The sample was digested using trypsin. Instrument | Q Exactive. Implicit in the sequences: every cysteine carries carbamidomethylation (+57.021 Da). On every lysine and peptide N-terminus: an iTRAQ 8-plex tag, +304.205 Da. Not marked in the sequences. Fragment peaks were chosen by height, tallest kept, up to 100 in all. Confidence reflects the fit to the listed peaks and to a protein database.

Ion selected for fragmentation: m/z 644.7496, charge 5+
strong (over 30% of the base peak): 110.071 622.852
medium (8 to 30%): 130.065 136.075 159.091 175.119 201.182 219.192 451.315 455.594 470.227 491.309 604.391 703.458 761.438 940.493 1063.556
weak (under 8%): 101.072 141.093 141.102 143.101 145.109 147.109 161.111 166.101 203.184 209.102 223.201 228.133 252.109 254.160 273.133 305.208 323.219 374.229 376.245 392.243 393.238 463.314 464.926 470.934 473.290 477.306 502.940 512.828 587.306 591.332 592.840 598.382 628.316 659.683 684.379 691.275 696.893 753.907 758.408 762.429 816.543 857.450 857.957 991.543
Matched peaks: y1+ = 451.315, y5+ = 991.543, y7++ = 622.852, y10++ = 758.408, y12++ = 857.450, b1+ = 392.243, b2+ = 491.309, b3+ = 604.391, b4+ = 703.458, b5+ = 816.543, b6++ = 477.306, b7++ = 512.828, b8++ = 592.840, b10++ = 696.893, b10+++ = 464.926, b11++ = 753.907, b11+++ = 502.940, a2+ = 463.314, int. HA = 209.102, int. HN = 252.109, int. PR = 254.160, imm(Q) = 101.072, imm(H) = 110.071, imm(W) = 159.091, tag ion = 305.208, y12++ 13C = 857.957
Candidates: {"SVIVLHACAHNPTGVDPRPEQWK": "99%"}
Mods: only the fixed ones
Monoisotopic mass: 3218.7232 Da
Mass error: -3.6 ppm
Cleavages seen: 14 of 22
Protein match: Aspartate aminotransferase (GOT2, A0A7R5U4W7)
Protein positions: 154-176
Organism: Ctenopharyngodon idella